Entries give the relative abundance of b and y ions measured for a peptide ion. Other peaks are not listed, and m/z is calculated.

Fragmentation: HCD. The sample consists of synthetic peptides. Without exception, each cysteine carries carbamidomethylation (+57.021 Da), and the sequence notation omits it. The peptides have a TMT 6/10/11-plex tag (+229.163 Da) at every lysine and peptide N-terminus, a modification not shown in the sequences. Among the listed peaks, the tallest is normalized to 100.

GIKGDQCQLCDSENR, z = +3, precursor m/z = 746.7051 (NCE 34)
175.119|16.1 y1
287.192|3.6 b1
289.162|28.6 y2
379.270|5.4 b3++
400.276|3.6 b2
407.781|1.8 b4++
465.295|100.0 b5++
505.237|46.4 y4
529.324|10.7 b6++
609.339|10.7 b7++
620.263|5.4 y5
673.369|26.8 b8++
729.911|19.6 b9++
780.294|12.5 y6
809.926|7.1 b10++
867.439|37.5 b11++
893.378|8.9 y7
910.955|3.6 b12++
919.920|1.8 y13++
929.582|3.6 b5
975.477|12.5 b13++
976.462|3.6 y14++
1021.437|3.6 y8
1032.498|8.9 b14++
1181.467|3.6 y9
1309.526|10.7 y10

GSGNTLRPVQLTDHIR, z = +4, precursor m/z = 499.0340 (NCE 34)
175.119|18.0 y1
213.135|15.0 y3++
270.648|6.0 y4++
287.192|2.0 b1
288.203|11.0 y2
321.172|14.0 y5++
374.224|3.0 b2
377.714|5.0 y6++
425.262|38.0 y3
431.245|13.0 b3
458.264|19.0 b7++
491.277|5.0 y8++
506.790|4.0 b8++
539.804|3.0 y9++
540.289|44.0 y4
545.288|13.0 b4
556.325|93.0 b9++
569.311|5.0 b14+++
617.854|5.0 y10++
620.354|100.0 b10++
641.337|45.0 y5
646.336|8.0 b5
674.396|9.0 y11++
676.896|19.0 b11++
724.920|5.0 y12++
727.420|3.0 b12++
754.421|17.0 y6
784.933|12.0 b13++

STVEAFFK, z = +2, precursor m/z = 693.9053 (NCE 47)
317.202|76.0 b1
376.276|62.0 y1
418.250|100.0 b2
517.318|48.0 b3
523.344|35.0 y2
646.361|100.0 b4
670.413|17.0 y3
717.398|43.0 b5
741.450|12.0 y4
864.466|7.0 b6
870.492|6.0 y5

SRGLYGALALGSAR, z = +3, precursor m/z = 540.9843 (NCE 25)
175.119|51.0 y1
237.155|12.0 b2++
252.150|8.0 y5++
322.208|10.0 b4++
333.188|8.0 y3
390.210|74.0 y4
403.740|9.0 b5++
432.250|13.0 b6++
467.769|39.0 b7++
503.294|72.0 y5
524.311|81.0 b8++
530.325|9.0 b3
559.830|100.0 b9++
574.331|79.0 y6
616.372|68.0 b10++
644.882|34.0 b11++
687.415|21.0 y7
688.398|64.0 b12++
723.917|55.0 b13++
758.452|12.0 y8
815.473|20.0 y9
934.531|11.0 b7
1148.642|7.0 y12

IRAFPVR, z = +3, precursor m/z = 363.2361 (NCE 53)
175.119|100.0 y1
186.124|4.0 y3++
250.181|68.0 b2++
274.187|16.0 y2
285.700|6.0 b3++
343.254|38.0 b1
371.240|25.0 y3
499.355|1.0 b2
518.309|3.0 y4
570.393|2.0 b3
589.346|5.0 y5

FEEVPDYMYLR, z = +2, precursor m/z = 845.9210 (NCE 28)
175.119|20.0 y1
288.203|2.0 y2
377.239|17.0 b1
451.266|3.0 y3
506.281|21.0 b2
582.307|3.0 y4
635.324|32.0 b3
734.392|40.0 b4
745.370|100.0 y5
946.472|76.0 b6
957.450|27.0 y7
1056.518|16.0 y8
1109.535|9.0 b7
1185.561|12.0 y9
1240.576|14.0 b8
1314.604|11.0 y10
1403.639|6.0 b9
1516.723|7.0 b10

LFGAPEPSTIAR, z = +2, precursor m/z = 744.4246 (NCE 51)
175.119|99.0 y1
246.156|20.0 y2
343.254|99.0 b1
359.240|8.0 y3
460.288|6.0 y4
490.323|53.0 b2
547.344|100.0 b3
618.381|87.0 b4
644.373|34.0 y6
715.434|4.0 b5
773.415|2.0 y7
844.477|20.0 b6
870.468|4.0 y8
998.527|4.0 y10
1145.595|2.0 y11

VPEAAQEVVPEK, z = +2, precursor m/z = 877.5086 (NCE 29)
329.239|100.0 b1
376.276|18.0 y1
426.291|1.0 b2
505.318|1.0 y2
555.334|9.0 b3
602.371|100.0 y3
626.371|6.0 b4
697.408|8.0 b5
701.440|21.0 y4
713.393|24.0 y11++
800.508|9.0 y5
825.467|6.0 b6
929.551|6.0 y6
954.509|9.0 b7
1053.578|11.0 b8
1057.609|4.0 y7
1128.646|4.0 y8
1152.646|21.0 b9
1199.683|3.0 y9
1378.742|1.0 b11
1425.779|22.0 y11

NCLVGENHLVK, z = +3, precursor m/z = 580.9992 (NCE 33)
344.213|3.0 b1
363.247|18.0 y4++
376.276|39.0 y1
420.269|7.0 y5++
475.344|100.0 y2
504.244|8.0 b2
513.301|6.0 y7++
577.285|54.0 b8++
588.428|62.0 y3
617.328|17.0 b3
633.827|17.0 b9++
683.361|7.0 b10++
699.392|2.0 y10++
716.396|23.0 b4
725.487|7.0 y4
773.418|11.0 b5
839.530|3.0 y5
902.460|23.0 b6
1016.503|49.0 b7
1025.594|3.0 y7